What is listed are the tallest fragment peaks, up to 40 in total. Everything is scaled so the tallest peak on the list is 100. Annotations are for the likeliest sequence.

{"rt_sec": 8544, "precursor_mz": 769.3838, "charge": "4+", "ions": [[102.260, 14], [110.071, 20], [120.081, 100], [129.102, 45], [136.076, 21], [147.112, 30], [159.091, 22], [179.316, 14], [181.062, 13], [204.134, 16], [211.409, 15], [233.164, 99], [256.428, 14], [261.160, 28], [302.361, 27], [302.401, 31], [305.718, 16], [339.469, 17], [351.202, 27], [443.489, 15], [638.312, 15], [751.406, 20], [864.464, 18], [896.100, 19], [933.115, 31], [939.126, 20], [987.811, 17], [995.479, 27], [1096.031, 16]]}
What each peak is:
* 147.112 = y1 +K
* 204.134 = y2 +G
* 351.202 = y3 +F
* 638.312 = y6 +SAE
* 995.479 = y17²⁺
* 896.100 = y23³⁺
* 987.811 = y25³⁺ +FQ
* 261.160 = b2 +LF
* 129.102 = y1-H2O
* 233.164 = a2
* 110.071 = Imm-H
* 120.081 = Imm-F
* 159.091 = Imm-W
Potential peptides:
* LFQDMLHSIDWMDEIKAHILSAEFGK - very likely
PTMs: none
Elemental formula: C140H212N34O40S2
Calculated mass: 3073.5041 Da
Intensity explained: 61%
Backbone bonds with an ion: 8 of 25

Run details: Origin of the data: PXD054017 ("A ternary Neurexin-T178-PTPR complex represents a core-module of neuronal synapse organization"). Species listed for the study: Mus musculus and Rattus norvegicus. Proteins were digested with trypsin. Fragmentation mode: HCD.